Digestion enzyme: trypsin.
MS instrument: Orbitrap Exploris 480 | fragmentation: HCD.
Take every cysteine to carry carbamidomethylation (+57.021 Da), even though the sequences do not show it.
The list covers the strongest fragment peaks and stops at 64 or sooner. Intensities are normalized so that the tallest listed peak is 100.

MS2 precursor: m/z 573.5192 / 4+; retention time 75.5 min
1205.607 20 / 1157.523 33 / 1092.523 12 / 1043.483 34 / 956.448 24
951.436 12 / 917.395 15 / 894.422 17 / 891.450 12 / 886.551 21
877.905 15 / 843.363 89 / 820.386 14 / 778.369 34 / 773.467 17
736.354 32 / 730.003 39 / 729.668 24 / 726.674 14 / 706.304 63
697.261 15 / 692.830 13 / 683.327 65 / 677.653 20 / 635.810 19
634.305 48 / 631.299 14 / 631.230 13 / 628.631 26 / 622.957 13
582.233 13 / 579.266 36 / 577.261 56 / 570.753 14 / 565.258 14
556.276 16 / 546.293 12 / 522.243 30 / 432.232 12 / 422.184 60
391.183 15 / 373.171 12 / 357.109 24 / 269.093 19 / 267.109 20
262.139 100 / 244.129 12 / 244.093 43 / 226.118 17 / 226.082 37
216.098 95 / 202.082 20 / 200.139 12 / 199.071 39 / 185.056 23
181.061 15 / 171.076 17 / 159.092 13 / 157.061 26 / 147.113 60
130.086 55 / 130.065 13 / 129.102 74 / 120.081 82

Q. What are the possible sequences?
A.
* NEFCRLSNLNSLHEWEDK: near certain

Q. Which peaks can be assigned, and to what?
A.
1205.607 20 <n/a> / 1157.523 33 <y9> / 1092.523 12 <n/a> / 1043.483 34 <y8> / 956.448 24 <y7>
951.436 12 <n/a> / 917.395 15 <n/a> / 894.422 17 <n/a> / 891.450 12 <n/a> / 886.551 21 <n/a>
877.905 15 <n/a> / 843.363 89 <y6> / 820.386 14 <b6> / 778.369 34 <n/a> / 773.467 17 <n/a>
736.354 32 <n/a> / 730.003 39 <n/a> / 729.668 24 <n/a> / 726.674 14 <n/a> / 706.304 63 <y5>
697.261 15 <n/a> / 692.830 13 <y11++> / 683.327 65 <y16+++> / 677.653 20 <n/a> / 635.810 19 <y10++>
634.305 48 <b15+++> / 631.299 14 <n/a> / 631.230 13 <n/a> / 628.631 26 <n/a> / 622.957 13 <n/a>
582.233 13 <internal HEWE> / 579.266 36 <y9++> / 577.261 56 <y4> / 570.753 14 <y9-NH3++> / 565.258 14 <n/a>
556.276 16 <n/a> / 546.293 12 <n/a> / 522.243 30 <y8++> / 432.232 12 <n/a> / 422.184 60 <y6++>
391.183 15 <y3> / 373.171 12 <y3-H2O> / 357.109 24 <n/a> / 269.093 19 <n/a> / 267.109 20 <internal HE>
262.139 100 <y2> / 244.129 12 <y2-H2O> / 244.093 43 <b2> / 226.118 17 <n/a> / 226.082 37 <b2-H2O>
216.098 95 <a2> / 202.082 20 <internal SN> / 200.139 12 <n/a> / 199.071 39 <n/a> / 185.056 23 <n/a>
181.061 15 <n/a> / 171.076 17 <n/a> / 159.092 13 <Imm-W> / 157.061 26 <n/a> / 147.113 60 <y1>
130.086 55 <y1-NH3> / 130.065 13 <n/a> / 129.102 74 <y1-H2O> / 120.081 82 <Imm-F>